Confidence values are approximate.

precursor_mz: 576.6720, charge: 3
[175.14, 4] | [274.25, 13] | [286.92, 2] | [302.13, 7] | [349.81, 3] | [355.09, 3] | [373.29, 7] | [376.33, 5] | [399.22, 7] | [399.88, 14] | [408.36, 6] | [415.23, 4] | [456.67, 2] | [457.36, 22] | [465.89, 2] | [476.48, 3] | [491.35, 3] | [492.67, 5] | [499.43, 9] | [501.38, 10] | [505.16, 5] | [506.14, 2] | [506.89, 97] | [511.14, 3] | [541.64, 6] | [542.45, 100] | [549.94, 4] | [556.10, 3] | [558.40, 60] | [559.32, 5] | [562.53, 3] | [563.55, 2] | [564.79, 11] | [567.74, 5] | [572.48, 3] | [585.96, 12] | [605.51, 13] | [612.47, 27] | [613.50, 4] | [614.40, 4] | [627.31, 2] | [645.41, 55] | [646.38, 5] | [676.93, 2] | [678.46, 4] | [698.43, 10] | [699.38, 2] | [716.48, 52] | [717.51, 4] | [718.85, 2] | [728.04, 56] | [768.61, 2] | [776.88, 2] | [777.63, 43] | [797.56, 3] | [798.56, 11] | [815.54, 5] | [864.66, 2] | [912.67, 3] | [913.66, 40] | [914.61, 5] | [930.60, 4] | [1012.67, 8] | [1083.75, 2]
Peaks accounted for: 175.14 (y1+); 274.25 (y2+); 373.29 (y3+); 501.38 (y4+); 558.40 (y5+); 645.41 (y6+); 716.48 (y7+); 815.54 (y8+); 408.36 (y8++); 930.60 (y9+); 499.43 (b3+); 612.47 (b4+); 798.56 (b5+); 913.66 (b6+); 1012.67 (b7+); 506.89 (b7++); 1083.75 (b8+); 542.45 (b8++); 585.96 (b9++); 614.40 (b10++); 678.46 (b11++); 728.04 (b12++); 777.63 (b13++); 698.43 (y7-H2O+); 797.56 (y8-H2O+); 605.51 (b10-H2O++); 559.32 (y5+ iso1); 613.50 (b4+ iso1); 646.38 (y6+ iso1); 699.38 (y7-H2O+ iso1); 717.51 (y7+ iso1); 914.61 (b6+ iso1)
Candidates:
  [TMT6plex]-AVVLWDVASGQVVR 99%
Elemental formula: C76[13C]4H131N20[15N]O21; Error: +0.5 ppm; Matched intensity: 83%; Cleavages seen: 11 of 13; Protein match: WD repeat domain-containing protein 83 (WDR83, Q9BRX9); Species: Homo sapiens

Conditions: This one is from Homo sapiens. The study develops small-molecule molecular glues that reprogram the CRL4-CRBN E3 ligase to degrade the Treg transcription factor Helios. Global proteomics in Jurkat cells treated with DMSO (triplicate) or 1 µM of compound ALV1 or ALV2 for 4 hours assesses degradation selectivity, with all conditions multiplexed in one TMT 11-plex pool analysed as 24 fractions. The peptides result from digestion with trypsin. Fragmentation: CID; instrument: Orbitrap Fusion Lumos. Fragment m/z values are accurate only to about 0.5.